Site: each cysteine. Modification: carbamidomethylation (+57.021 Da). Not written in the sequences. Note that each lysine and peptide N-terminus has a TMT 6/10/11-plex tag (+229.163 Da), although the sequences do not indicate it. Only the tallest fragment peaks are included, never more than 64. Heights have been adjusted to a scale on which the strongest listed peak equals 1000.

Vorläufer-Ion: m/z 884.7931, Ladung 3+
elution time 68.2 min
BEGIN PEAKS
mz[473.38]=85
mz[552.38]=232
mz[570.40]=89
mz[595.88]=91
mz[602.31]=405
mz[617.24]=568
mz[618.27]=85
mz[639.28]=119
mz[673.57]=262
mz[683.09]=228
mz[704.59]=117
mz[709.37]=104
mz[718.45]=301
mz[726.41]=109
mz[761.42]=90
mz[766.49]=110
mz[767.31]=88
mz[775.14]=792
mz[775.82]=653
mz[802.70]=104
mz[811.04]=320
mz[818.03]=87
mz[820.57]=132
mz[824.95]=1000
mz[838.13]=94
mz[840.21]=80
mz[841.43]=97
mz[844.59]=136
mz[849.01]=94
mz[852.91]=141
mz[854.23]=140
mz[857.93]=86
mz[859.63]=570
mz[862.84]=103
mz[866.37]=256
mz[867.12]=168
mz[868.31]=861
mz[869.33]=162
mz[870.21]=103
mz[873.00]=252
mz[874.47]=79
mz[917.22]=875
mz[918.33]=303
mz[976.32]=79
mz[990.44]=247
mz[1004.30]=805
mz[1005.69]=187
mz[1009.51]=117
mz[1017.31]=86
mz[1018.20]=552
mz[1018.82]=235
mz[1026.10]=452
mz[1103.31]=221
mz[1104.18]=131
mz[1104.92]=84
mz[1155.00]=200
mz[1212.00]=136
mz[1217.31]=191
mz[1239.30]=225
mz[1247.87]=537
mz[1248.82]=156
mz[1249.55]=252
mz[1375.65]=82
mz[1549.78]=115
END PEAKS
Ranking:
  NTGDKESSSANVSPFAPGVSSR, probability 99%
Mods: only the fixed ones; Molecular formula: C106[13C]8H184N30[15N]2O40; Theoretical neutral mass: 2651.3557 Da; Mass error: +0.7 ppm; Cleavages seen: 12 of 21; Taxon: Homo sapiens; Neutral mass: 2651.357 Da; Order taken from the database: G3-D4, E6-S7, S9-A10, N11-V12, P14-F15, P17-S21
Interpreted peaks: {"b12++": 824.95, "y9": 917.22, "b13++": 868.31, "y10": 1004.30, "y16++ or b11++": 775.14, "b4": 617.24, "y18++": 1018.20, "b16++": 1026.10, "y6": 602.31, "y9 isotope": 918.33, "b10++": 718.45, "b15++": 990.44, "y11++ or b6++": 552.38, "b21++": 1239.30, "y11 or b6": 1103.31, "y21++": 1155.00, "y12": 1217.31, "b8++": 639.28, "y18-H2O++": 1009.51, "b11 or y16": 1549.78, "b7++": 595.88, "b4 isotope": 618.27, "y20++": 1104.92, "y14": 1375.65, "y17++": 840.21}

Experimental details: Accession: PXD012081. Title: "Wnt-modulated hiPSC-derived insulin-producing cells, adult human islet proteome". The sample originates from Homo sapiens. Conditions of this sample: run type: fraction series; material: hiPSC-derived pancreatic endocrine cells and adult pancreatic islets (mixed in TMT pool); extract: basic pH reversed-phase peptide fraction. Protein cleavage by trypsin. Peptides were fragmented with CID and the spectra were recorded on Orbitrap Fusion. Expect fragment mass errors of up to 0.5 m/z.